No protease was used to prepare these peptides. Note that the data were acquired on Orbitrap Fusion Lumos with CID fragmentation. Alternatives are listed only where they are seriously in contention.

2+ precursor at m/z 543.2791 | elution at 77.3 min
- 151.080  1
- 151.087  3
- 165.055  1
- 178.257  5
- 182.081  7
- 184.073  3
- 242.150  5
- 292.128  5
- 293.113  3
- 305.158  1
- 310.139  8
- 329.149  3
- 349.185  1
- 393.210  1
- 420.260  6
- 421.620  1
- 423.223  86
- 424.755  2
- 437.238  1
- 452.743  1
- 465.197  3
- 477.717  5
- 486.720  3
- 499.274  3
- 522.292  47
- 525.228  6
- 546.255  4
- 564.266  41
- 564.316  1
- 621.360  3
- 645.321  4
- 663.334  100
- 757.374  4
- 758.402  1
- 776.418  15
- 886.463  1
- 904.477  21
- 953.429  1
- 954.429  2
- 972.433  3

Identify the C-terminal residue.
The residue is tyrosine (Y).

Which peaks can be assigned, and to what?
182.081: y_1
242.150: IQ internal
292.128: y_2-H2O
293.113: y_2-NH3
310.139: y_2
423.223: y_3
465.197: b_4
522.292: y_4
546.255: b_5-H2O
564.266: b_5
621.360: y_5
645.321: b_6-H2O
663.334: b_6
758.402: b_7-H2O
776.418: b_7
886.463: b_8-H2O
904.477: b_8

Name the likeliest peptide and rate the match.
TSFEVVIQY (prob. 99%)

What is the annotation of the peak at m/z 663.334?
That peak, m/z 663.334, is b_6: the first 6 residues (TSFEVV), charge 1+.

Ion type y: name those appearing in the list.
y1, y2, y3, y4 and y5.

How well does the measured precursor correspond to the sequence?
The m/z calculates to 543.2793, so the error is -0.4 ppm.

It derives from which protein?
Prolow-density lipoprotein receptor-related protein 1 (LRP1, Q07954), residues 1333 to 1341.